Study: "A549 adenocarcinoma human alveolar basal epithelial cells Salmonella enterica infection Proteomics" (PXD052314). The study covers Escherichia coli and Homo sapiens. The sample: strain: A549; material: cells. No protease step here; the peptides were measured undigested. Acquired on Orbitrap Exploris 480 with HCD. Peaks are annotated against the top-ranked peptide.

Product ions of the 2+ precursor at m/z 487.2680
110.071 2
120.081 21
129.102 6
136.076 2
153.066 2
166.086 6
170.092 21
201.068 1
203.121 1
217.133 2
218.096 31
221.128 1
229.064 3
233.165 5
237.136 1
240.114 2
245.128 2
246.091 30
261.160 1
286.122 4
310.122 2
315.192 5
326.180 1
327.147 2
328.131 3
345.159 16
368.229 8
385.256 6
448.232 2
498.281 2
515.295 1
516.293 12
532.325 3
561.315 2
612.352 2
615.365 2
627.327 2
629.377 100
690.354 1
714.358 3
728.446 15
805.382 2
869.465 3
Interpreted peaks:
  385.26 y3
  532.33 y4
  629.38 y5
  315.19 y5++
  728.45 y6
  246.09 b2
  345.16 b3
  368.23 y3-NH3
  515.30 y4-NH3
  612.35 y5-NH3
  229.06 b2-NH3
  327.15 b3-H2O
  328.13 b3-NH3
  218.10 a2
  217.13 int(PF-CO)
  245.13 int(PF)
  498.28 int(PFPR)
  120.08 Imm-F
Top hit: NMVPFPRL
ID confidence: 99%
PTMs: none; Theoretical neutral mass: 972.5215 Da; Bond coverage: 4 of 7; Precursor neutral mass: 972.521 Da